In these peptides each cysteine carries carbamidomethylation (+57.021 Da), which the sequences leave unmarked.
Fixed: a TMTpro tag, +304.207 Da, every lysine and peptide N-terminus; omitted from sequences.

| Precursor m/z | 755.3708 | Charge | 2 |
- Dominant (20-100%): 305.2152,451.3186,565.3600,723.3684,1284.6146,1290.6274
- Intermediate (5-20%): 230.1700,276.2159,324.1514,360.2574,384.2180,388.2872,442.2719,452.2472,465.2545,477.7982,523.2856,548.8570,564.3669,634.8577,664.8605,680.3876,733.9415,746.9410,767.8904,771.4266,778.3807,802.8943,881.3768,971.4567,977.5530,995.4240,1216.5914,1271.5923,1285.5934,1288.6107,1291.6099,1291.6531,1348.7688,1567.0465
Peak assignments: 451.3186 -> y1, 565.3600 -> y2, 680.3876 -> y3, 971.4567 -> y5, 452.2472 -> b1, 881.3768 -> b5-CH4SO, 995.4240 -> b6-CH4SO, 723.3684 -> prec-CH4SO²⁺, 305.2152 -> whole tag
Candidate: M(ox)SCMDNK [95%]
Mass error: -0.8 ppm | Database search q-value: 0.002 | Protein's organism: Homo sapiens | Neutral mass: 1508.727 Da | Residues whose order the peaks leave open: C3-M4

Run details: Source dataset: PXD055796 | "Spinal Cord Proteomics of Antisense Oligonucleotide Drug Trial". The sample analysed here came from Homo sapiens. Experimental condition: run type: fraction series; material: spinal cord tissue; extract: high-pH reversed-phase peptide fraction; fraction: 86. The protease here was trypsin. Fragmentation by HCD; spectra measured on Orbitrap Astral.